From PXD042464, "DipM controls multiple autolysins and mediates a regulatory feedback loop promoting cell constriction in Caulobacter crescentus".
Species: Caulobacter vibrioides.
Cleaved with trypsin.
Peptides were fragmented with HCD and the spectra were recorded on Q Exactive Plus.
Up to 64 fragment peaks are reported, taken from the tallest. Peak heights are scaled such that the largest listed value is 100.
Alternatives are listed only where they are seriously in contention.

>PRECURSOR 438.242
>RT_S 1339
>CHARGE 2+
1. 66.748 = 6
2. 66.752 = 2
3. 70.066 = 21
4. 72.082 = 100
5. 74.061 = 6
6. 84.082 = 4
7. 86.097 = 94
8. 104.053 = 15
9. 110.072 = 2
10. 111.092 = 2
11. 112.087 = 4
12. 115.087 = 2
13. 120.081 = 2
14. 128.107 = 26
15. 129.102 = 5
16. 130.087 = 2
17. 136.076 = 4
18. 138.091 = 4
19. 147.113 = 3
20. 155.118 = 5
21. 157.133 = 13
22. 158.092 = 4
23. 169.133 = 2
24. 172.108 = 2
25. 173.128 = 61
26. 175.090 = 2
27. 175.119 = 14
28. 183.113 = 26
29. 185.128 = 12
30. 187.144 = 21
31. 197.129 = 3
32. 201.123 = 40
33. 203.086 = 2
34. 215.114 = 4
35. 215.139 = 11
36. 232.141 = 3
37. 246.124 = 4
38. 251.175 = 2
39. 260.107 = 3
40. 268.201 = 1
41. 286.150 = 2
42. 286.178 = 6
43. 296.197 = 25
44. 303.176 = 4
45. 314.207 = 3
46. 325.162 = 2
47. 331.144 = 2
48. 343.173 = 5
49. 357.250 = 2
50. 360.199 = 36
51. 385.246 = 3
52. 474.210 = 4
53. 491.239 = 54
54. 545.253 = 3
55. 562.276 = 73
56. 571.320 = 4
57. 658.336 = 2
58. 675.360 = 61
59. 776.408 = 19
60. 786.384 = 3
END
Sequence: VTLAMGAGR
Estimated probability: 99%
Formula: C36H66N12O11S; Calculated mass: 874.4695 Da; Cleavages seen: 8 of 8; Species: Caulobacter vibrioides; Measured neutral mass: 874.469 Da
Peak labels: immonium V at 72.082 | immonium T at 74.061 | immonium L/I at 86.097 | immonium M at 104.053 | immonium R-NH3 at 112.087 | internal-LA-CO at 157.133 | y1-NH3 at 158.092 | a2 at 173.128 | internal-AM-CO at 175.090 | y1 at 175.119 | b2-H2O at 183.113 | internal-LA at 185.128 | internal-TL-CO at 187.144 | internal-TL-H2O at 197.129 | b2 at 201.123 | internal-AM at 203.086 | y2-NH3 at 215.114 | internal-TL at 215.139 | y2 at 232.141 | y5++ at 246.124 | internal-AMG at 260.107 | y3-NH3 at 286.150 | internal-TLA at 286.178 | b3-H2O at 296.197 | y3 at 303.176 | b3 at 314.207 | internal-AMGA at 331.144 | y4-NH3 at 343.173 | a4 at 357.250 | y4 at 360.199 | b4 at 385.246 | y5-NH3 at 474.210 | y5 at 491.239 | y6-NH3 at 545.253 | y6 at 562.276 | y7-NH3 at 658.336 | y7 at 675.360 | y8 at 776.408